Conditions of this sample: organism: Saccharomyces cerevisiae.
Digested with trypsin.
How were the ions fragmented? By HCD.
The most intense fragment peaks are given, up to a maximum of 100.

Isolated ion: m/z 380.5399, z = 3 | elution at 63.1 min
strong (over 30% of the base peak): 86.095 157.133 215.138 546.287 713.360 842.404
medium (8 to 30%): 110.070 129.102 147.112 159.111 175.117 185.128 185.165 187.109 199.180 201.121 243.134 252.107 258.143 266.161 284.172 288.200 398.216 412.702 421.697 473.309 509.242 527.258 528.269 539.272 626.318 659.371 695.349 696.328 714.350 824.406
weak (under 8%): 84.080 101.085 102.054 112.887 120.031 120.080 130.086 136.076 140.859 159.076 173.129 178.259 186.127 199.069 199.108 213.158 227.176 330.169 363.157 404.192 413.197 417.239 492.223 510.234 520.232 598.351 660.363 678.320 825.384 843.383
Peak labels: 147.112 is y1, 284.172 is y2, 398.216 is y3, 527.258 is y4, 626.318 is y5, 713.360 is y6, 842.404 is y7, 421.697 is y7(2+), 185.128 is b2, 129.102 is y1-H2O, 130.086 is y1-NH3, 266.161 is y2-H2O, 509.242 is y4-H2O, 510.234 is y4-NH3, 695.349 is y6-H2O, 696.328 is y6-NH3, 824.406 is y7-H2O, 825.384 is y7-NH3, 412.702 is y7-H2O(2+), 413.197 is y7-NH3(2+), 157.133 is a2, 159.111 is SV-CO internal, 187.109 is SV internal, 199.180 is LL-CO internal, 215.138 is LE-CO internal, 227.176 is LL internal, 243.134 is LE internal, 330.169 is LES internal, 84.080 is imm K-NH3, 86.095 is imm L/I, 102.054 is imm E, 110.070 is imm H
Peptide call: ALLESVENHK
Confidence in the match: 0.99
PTMs: none; Precursor mass error: -0.3 ppm; Cleavages seen: 8 of 9; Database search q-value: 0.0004; Neutral mass: 1138.598 Da; Order taken from the database: A1-L2